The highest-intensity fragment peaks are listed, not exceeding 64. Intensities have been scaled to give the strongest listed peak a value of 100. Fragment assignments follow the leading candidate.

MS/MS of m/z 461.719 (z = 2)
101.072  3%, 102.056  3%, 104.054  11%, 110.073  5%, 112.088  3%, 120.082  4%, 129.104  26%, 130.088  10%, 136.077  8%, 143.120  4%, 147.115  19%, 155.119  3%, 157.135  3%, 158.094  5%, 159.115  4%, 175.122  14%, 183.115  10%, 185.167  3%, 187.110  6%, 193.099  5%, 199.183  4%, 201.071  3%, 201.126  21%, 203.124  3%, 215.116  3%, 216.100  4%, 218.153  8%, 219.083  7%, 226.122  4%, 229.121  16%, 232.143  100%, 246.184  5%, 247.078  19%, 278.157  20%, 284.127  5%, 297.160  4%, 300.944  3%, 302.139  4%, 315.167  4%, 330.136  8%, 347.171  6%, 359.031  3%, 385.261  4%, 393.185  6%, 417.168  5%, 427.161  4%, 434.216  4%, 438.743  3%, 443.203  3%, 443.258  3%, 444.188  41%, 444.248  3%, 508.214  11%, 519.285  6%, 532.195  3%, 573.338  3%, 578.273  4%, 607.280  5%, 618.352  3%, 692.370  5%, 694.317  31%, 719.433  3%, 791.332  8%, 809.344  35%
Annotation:
104.054 → imm M
129.104 → y_1-18
130.088 → y_1-17
147.115 → y_1
201.126 → a_2
229.121 → b_2
278.157 → y_2
284.127 → internal DSV-18
302.139 → internal DSV
330.136 → internal VDD
393.185 → y_3
417.168 → internal DSVD
508.214 → y_4
607.280 → y_5
694.317 → y_6
791.332 → y_7-18
809.344 → y_7
Best candidate: IDSVDDMK - very strong, 99%
Mods: none; Elemental formula: C37H63N9O16S; Matched intensity: 41%; Species: Leuconostoc gasicomitatum; Precursor neutral mass: 921.423 Da; Residues whose order the peaks leave open: none

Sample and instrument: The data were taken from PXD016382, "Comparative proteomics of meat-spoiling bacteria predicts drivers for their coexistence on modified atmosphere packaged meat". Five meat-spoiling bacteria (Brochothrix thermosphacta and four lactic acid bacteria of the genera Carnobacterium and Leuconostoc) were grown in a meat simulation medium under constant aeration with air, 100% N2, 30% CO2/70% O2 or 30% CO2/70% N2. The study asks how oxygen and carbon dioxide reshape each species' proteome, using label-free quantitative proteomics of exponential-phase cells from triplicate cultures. Recorded for this sample: material: bacterial cells; medium: meat simulation medium; time: exponential growth phase. Protein digestion was performed with trypsin. Setup: Q Exactive HF-X, HCD.